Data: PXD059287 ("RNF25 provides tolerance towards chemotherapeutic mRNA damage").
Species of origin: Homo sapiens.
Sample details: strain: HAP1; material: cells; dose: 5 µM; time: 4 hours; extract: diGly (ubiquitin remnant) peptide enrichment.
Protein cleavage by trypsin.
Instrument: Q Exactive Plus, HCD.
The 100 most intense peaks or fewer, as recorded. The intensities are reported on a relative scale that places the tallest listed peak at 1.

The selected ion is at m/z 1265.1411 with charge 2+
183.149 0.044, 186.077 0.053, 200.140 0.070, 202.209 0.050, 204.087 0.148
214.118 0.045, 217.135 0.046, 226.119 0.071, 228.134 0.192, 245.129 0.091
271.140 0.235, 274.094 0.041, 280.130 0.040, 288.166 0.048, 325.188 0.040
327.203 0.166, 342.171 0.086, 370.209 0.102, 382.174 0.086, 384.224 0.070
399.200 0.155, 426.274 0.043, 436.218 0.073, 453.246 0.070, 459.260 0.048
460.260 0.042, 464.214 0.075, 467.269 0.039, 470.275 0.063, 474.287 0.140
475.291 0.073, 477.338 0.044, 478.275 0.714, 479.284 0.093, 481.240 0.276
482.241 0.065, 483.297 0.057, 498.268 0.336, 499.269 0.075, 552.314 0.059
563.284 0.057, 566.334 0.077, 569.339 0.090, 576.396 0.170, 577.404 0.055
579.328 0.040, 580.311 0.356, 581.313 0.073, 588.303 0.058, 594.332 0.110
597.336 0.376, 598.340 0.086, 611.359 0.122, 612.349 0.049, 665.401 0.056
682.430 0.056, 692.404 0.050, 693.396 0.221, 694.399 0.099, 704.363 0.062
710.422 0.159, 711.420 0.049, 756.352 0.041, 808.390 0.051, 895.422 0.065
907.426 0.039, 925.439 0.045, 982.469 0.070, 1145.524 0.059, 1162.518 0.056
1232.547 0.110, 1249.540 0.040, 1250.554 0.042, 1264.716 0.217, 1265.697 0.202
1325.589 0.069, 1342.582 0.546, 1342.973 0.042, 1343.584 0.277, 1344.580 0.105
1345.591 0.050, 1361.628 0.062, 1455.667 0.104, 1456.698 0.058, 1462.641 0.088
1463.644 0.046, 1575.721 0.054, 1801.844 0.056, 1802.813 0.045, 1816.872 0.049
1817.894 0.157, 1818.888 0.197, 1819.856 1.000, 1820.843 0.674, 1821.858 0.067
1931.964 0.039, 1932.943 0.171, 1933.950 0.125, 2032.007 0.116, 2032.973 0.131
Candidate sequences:
  GNVQVVIPFLTESYSSSQDPPEK[+8.0142] (probable, 95%)
Modifications: a heavy SILAC label on K23
Calculated monoisotopic mass: 2528.2526 Da
Precursor error: +5.9 ppm
Matched intensity: 54%
Backbone bonds with an ion: 13 of 22
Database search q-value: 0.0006
Protein: Ubiquitin-like modifier-activating enzyme 1 (UBA1, P22314)
Protein positions: 605-627
Taxon: Homo sapiens
Ion assignments: 200.140 [internal-VQ-CO], 214.118 [internal-NV], 217.135 [internal-PF-CO], 228.134 [internal-VQ], 245.129 [internal-PF], 271.140 [b3], 327.203 [internal-VQV], 382.174 [b4-NH3], 399.200 [b4], 426.274 [internal-VQVV], 459.260 [internal-PFLT], 470.275 [a5], 478.275 [y4], 481.240 [b5-NH3], 482.241 [b5-NH3 isotope], 498.268 [b5], 499.269 [b5 isotope], 569.339 [a6], 579.328 [b6-H2O], 580.311 [b6-NH3], 581.313 [b6-NH3 isotope], 588.303 [internal-PFLTE], 597.336 [b6], 598.340 [b6 isotope], 682.430 [a7], 692.404 [b7-H2O], 693.396 [b7-NH3], 694.399 [b7-NH3 isotope], 710.422 [b7], 711.420 [b7 isotope], 808.390 [y7], 895.422 [y8], 982.469 [y9], 1145.524 [y10], 1232.547 [y11], 1462.641 [y13], 1463.644 [y13 isotope], 1575.721 [y14], 1801.844 [y16-H2O], 1802.813 [y16-NH3], 1819.856 [y16], 1932.943 [y17], 1933.950 [y17 isotope], 2032.007 [y18]